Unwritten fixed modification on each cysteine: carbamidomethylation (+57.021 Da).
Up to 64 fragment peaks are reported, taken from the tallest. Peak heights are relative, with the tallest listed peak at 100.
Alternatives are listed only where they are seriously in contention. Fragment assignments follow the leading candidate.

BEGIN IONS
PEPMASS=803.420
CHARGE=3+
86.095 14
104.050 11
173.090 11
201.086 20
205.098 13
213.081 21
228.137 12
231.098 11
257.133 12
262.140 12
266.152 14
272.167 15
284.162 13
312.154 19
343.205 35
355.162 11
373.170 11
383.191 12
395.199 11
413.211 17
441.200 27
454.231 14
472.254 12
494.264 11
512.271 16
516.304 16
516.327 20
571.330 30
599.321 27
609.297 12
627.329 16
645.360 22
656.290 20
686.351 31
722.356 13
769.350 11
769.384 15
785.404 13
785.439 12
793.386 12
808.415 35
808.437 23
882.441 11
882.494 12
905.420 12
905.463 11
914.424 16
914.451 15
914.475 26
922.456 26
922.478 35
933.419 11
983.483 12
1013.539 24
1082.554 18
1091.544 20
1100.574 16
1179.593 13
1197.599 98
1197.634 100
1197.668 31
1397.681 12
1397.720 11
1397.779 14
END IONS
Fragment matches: 272.167 = y2 +PR | 343.205 = y3 +A | 472.254 = y4 +E | 571.330 = y5 +V | 686.351 = y6 +D | 785.404 = y7 +V | 914.451 = y8 +E | 1013.539 = y9 +V | 1100.574 = y10 +S | 1197.599 = y11 +P | 599.321 = y11^2 | 1397.720 = y13 +SL | 201.086 = b2 +AE | 1082.554 = y10-H2O | 1179.593 = y11-H2O | 383.191 = b4-H2O | 454.231 = b5-H2O | 173.090 = a2 | 284.162 = PSV internal | 312.154 = PDV internal | 512.271 = PSVEV internal | 86.095 = immonium L/I
Peptide candidates:
* AEVTAPDVEVSLPSVEVDVEAPR [firm]
Modifications: none | Elemental formula: C104H170N26O39 | Bond coverage: 12 of 22 | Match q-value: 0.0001 | Protein match: Protein AHNAK2 (AHNAK2, Q8IVF2) | Organism: Homo sapiens | Measured neutral mass: 2407.238 Da | Stretches of unproven order: A1-E2, V3-V10, S11-L12, P22-R23

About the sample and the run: In terms of species, the sample is from Homo sapiens. Proteins were digested with trypsin. Which instrument? TripleTOF 5600.